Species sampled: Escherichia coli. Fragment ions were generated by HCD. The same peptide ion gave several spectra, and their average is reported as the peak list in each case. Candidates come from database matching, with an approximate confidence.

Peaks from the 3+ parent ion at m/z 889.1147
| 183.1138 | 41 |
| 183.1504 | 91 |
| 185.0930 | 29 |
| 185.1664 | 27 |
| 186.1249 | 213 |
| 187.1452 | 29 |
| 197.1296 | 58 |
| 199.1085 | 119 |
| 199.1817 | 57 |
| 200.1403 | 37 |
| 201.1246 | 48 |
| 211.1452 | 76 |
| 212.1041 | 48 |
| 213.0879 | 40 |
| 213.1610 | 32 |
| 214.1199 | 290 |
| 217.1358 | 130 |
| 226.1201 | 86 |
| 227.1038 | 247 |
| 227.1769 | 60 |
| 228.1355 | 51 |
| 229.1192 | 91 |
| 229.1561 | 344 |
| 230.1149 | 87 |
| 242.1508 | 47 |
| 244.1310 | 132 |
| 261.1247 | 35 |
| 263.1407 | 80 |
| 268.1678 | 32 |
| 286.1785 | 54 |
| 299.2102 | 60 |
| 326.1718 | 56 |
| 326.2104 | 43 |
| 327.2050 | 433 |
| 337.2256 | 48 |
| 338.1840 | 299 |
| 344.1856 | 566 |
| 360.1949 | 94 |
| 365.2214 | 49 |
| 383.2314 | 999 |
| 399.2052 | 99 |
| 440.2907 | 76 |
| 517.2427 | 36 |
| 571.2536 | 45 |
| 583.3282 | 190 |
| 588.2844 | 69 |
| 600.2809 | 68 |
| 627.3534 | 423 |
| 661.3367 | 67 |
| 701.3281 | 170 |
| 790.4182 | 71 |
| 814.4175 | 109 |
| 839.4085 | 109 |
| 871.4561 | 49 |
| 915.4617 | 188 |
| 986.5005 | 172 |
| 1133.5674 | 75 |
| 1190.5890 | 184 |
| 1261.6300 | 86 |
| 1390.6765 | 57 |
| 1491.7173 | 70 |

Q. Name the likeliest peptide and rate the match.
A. {"NVLLPSFANAFTEAGFATITFDYR": 0.99}

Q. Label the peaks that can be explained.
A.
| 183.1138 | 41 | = ?
| 183.1504 | 91 | = ?
| 185.0930 | 29 | = ?
| 185.1664 | 27 | = ?
| 186.1249 | 213 | = a2
| 187.1452 | 29 | = ?
| 197.1296 | 58 | = ?
| 199.1085 | 119 | = ?
| 199.1817 | 57 | = ?
| 200.1403 | 37 | = ?
| 201.1246 | 48 | = ?
| 211.1452 | 76 | = ?
| 212.1041 | 48 | = ?
| 213.0879 | 40 | = ?
| 213.1610 | 32 | = ?
| 214.1199 | 290 | = b2
| 217.1358 | 130 | = ?
| 226.1201 | 86 | = ?
| 227.1038 | 247 | = ?
| 227.1769 | 60 | = ?
| 228.1355 | 51 | = ?
| 229.1192 | 91 | = ?
| 229.1561 | 344 | = ?
| 230.1149 | 87 | = ?
| 242.1508 | 47 | = ?
| 244.1310 | 132 | = ?
| 261.1247 | 35 | = ?
| 263.1407 | 80 | = ?
| 268.1678 | 32 | = int ATI-H2O
| 286.1785 | 54 | = int ATI
| 299.2102 | 60 | = a3
| 326.1718 | 56 | = ?
| 326.2104 | 43 | = ?
| 327.2050 | 433 | = b3
| 337.2256 | 48 | = ?
| 338.1840 | 299 | = y2
| 344.1856 | 566 | = ?
| 360.1949 | 94 | = ?
| 365.2214 | 49 | = ?
| 383.2314 | 999 | = ?
| 399.2052 | 99 | = ?
| 440.2907 | 76 | = b4
| 517.2427 | 36 | = int PSFAN
| 571.2536 | 45 | = ?
| 583.3282 | 190 | = ?
| 588.2844 | 69 | = int PSFANA
| 600.2809 | 68 | = y4
| 627.3534 | 423 | = ?
| 661.3367 | 67 | = ?
| 701.3281 | 170 | = y5
| 790.4182 | 71 | = ?
| 814.4175 | 109 | = y6
| 839.4085 | 109 | = ?
| 871.4561 | 49 | = ?
| 915.4617 | 188 | = y7
| 986.5005 | 172 | = y8
| 1133.5674 | 75 | = y9
| 1190.5890 | 184 | = y10
| 1261.6300 | 86 | = y11
| 1390.6765 | 57 | = y12
| 1491.7173 | 70 | = y13

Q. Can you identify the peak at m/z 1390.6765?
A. The peak at m/z 1390.6765 is y12: the last 12 residues (EAGFATITFDYR), charge 1+.

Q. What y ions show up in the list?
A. y2, y4, y5, y6, y7, y8, y9, y10, y11, y12 and y13.

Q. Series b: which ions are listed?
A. b2, b3 and b4.